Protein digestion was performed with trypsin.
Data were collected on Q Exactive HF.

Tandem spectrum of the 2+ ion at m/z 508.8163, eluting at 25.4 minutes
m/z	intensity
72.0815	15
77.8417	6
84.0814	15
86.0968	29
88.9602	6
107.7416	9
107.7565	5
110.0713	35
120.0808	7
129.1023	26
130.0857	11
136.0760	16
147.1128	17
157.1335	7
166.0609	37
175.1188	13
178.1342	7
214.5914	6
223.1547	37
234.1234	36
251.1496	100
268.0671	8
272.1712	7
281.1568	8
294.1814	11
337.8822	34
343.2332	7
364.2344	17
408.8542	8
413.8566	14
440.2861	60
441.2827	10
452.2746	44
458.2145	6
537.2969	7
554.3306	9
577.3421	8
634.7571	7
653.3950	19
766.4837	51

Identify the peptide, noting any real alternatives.
- LHLVNPPVK	99%

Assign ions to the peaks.
- 72.08: imm V
- 84.08: imm K-NH3
- 86.10: imm L/I
- 110.07: imm H
- 129.10: y(1)-H2O
- 130.09: y(1)-NH3
- 147.11: y(1)
- 223.15: a(2)
- 251.15: b(2)
- 294.18: int PPV
- 343.23: y(3)
- 364.23: b(3)
- 440.29: y(4)
- 452.27: y(8)++
- 537.30: y(5)-NH3
- 554.33: y(5)
- 577.34: b(5)
- 653.40: y(6)
- 766.48: y(7)

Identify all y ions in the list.
y1, y3, y4, y5, y6, y7 and y8.